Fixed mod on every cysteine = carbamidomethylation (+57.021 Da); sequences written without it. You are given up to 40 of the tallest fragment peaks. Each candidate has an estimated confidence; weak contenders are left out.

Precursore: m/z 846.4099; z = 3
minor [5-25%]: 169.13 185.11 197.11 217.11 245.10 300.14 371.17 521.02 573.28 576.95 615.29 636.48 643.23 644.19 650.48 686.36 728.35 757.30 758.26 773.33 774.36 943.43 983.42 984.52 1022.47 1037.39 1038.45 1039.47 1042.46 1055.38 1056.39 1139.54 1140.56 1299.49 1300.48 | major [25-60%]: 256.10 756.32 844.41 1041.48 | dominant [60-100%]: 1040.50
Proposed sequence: FNDEHIPDSPFVVPVASLSDDAR(+10.01), probability 99%
PTMs: a heavy SILAC label on R23
Chemical formula: C106[13C]6H167N25[15N]4O38
Error: -1.2 ppm
Explained intensity: 82%
Protein's organism: Homo sapiens
Precursor neutral mass: 2536.208 Da
Order not shown by the fragments: F1-H5, P7-S9, S19-D20
Fragment ions:
* 185.11 = y1
* 245.10 = b2-NH3
* 256.10 = y2
* 371.17 = y3
* 521.02 = y10++
* 573.28 = y5
* 576.95 = b10++
* 615.29 = a5
* 643.23 = b5
* 644.19 = b5 isotope
* 650.48 = b11++
* 686.36 = y6
* 728.35 = a6
* 756.32 = b6
* 757.30 = b6 isotope
* 773.33 = y7
* 774.36 = y7 isotope
* 844.41 = y8
* 943.43 = y9
* 983.42 = b18++
* 1022.47 = y10-H2O
* 1037.39 = b9-H2O
* 1040.50 = y10
* 1041.48 = y10 isotope
* 1055.38 = b9
* 1056.39 = b9 isotope
* 1139.54 = y11
* 1140.56 = y11 isotope
* 1299.49 = b11

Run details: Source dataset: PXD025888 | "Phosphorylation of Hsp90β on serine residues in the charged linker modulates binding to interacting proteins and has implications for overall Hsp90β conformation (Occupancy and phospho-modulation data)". This one is from Homo sapiens. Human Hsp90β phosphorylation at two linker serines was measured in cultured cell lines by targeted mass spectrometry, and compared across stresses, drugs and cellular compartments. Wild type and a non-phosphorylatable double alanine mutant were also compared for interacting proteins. The peptides were measured on Orbitrap Fusion. Fragment tolerance: 0.5 m/z.